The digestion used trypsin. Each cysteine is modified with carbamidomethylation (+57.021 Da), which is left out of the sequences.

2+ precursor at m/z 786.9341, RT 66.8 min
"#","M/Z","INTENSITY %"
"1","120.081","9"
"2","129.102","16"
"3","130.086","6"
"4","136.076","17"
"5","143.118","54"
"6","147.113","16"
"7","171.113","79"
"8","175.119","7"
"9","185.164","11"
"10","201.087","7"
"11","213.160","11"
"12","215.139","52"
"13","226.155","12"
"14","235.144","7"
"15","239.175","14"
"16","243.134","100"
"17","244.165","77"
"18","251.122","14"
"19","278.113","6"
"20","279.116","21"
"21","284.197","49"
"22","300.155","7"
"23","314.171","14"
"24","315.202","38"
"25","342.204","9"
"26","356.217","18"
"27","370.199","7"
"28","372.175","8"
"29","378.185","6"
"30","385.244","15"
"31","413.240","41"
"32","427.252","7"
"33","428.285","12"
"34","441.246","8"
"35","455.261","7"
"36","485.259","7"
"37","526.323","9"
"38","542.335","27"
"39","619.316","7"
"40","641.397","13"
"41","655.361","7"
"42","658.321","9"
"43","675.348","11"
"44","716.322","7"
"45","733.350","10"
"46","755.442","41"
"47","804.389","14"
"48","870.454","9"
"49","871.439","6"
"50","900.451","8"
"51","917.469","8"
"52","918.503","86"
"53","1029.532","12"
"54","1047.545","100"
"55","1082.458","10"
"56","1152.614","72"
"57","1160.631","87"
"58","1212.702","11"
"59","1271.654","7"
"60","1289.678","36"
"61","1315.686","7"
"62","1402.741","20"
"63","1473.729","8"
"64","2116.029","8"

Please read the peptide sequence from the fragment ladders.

With m/z 786.9341 and charge 2+, the precursor has a neutral mass of 1571.854 Da.

Start at 19.018 (water plus a proton) and follow the y series from the C-terminus:
y1 147.113: +128.095 = K
y2 244.165: +97.052 = P
y3 315.202: +71.037 = A
y4 428.285: +113.083 = L/I
y5 542.335: +114.050 = N
y6 641.397: +99.062 = V
y7 755.442: +114.045 = N
y8 918.503: +163.061 = Y
y9 1047.545: +129.042 = E
y10 1160.631: +113.086 = L/I
y11 1289.678: +129.047 = E
From the end of the y ladder to the whole peptide (MH+): 283.18 = residues not identified by this step

Take a proton (1.007) as the start and read the b series from the N-terminus:
b2 171.113: +170.106 = maybe A + V, or G + L/I; order not shown
b3 284.197: +113.084 = L/I
b4 413.240: +129.043 = E
b5 526.323: +113.083 = L/I
b6 655.361: +129.038 = E

The steps fix (170.106 Da)LELEYNVNLAPK, where a mass stands for residues that they leave open. L stands for leucine or isoleucine, which have the same mass.

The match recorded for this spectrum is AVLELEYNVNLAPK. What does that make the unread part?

AV accounts for the 170.106 gap (calc. 170.106).
Peptide mass: 1571.856 Da (calculated).

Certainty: 99%
Peak annotations:
129.10 y1-H2O
130.09 y1-NH3
136.08 imm(Y)
143.12 a2
147.11 y1
171.11 b2
185.16 int(VL-CO)
213.16 int(VL)
215.14 int(LE-CO)
226.16 y2-H2O
243.13 int(LE)
244.17 y2
278.11 int(YN)
284.20 b3
315.20 y3
342.20 int(VLE)
356.22 int(LEL)
372.18 int(ELE)
385.24 a4
413.24 b4
428.29 y4
441.25 int(NVNL)
485.26 int(LELE)
526.32 b5
542.34 y5
641.40 y6
655.36 b6
755.44 y7
918.50 y8
1029.53 y9-H2O
1047.55 y9
1160.63 y10
1271.65 y11-H2O
1289.68 y11